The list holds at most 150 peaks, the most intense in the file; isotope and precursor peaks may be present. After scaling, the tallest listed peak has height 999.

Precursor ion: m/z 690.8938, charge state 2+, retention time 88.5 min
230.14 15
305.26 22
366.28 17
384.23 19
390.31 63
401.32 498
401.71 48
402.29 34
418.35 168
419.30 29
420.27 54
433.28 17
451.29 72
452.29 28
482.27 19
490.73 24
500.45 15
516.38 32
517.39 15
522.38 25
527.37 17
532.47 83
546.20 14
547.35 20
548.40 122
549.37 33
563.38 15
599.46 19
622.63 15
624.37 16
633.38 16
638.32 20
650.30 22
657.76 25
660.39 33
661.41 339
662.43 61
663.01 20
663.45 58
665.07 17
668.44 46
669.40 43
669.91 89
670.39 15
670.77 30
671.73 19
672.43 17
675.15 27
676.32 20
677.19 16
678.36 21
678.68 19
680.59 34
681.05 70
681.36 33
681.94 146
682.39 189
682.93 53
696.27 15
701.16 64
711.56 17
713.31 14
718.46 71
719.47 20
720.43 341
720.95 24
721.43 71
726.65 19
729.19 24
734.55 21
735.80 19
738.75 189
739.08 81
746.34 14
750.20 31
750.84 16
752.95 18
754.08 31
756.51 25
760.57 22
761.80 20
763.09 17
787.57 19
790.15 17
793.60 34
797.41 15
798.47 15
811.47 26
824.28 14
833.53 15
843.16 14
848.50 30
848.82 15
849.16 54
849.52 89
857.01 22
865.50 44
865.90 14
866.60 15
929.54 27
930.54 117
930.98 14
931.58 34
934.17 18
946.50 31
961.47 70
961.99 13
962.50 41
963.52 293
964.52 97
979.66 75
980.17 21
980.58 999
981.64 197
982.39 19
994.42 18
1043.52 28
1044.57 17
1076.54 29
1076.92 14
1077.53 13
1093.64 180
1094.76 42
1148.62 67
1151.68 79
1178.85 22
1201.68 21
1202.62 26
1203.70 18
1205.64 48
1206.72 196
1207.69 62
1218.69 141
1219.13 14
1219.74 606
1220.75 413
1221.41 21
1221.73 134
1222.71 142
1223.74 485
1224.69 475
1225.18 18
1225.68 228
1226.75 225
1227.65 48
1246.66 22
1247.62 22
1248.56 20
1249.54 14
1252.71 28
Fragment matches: 401.32 (y3) | 516.38 (y4) | 720.43 (y6) | 849.52 (y7) | 963.52 (y8) | 418.35 (b1) | 532.47 (b2) | 661.41 (b3) | 718.46 (b4) | 865.50 (b5) | 980.58 (b6) | 1093.64 (b7) | 1206.72 (b8) | 946.50 (y8-17) | 848.50 (b5-17) | 1076.54 (b7-17) | 390.31 (a1) | 681.94 (prec-18(2+)) | 419.30 (b1 M+1) | 517.39 (y4 M+1) | 662.43 (b3 M+1) | 719.47 (b4 M+1) | 964.52 (y8 M+1) | 981.64 (b6 M+1) | 1094.76 (b7 M+1) | 1207.69 (b8 M+1)
Call: [TMTpro]-INEGFDLLR, near certain, 99%
Theoretical neutral mass: 1379.7734 Da
Intensity explained: 39%
Bond coverage: 8 of 8
Measured neutral mass: 1379.773 Da

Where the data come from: The sample originates from Macaca mulatta. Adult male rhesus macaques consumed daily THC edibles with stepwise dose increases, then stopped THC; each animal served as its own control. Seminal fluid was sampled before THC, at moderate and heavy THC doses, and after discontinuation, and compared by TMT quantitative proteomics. Recorded for this sample: run type: fraction series; material: seminal fluid; mixed conditions: pre-THC, moderate THC, heavy THC and post-discontinuation samples plus pooled reference. Protease: trypsin. The experiment used Orbitrap Fusion as its mass spectrometer. Fragment m/z values are accurate only to about 0.5.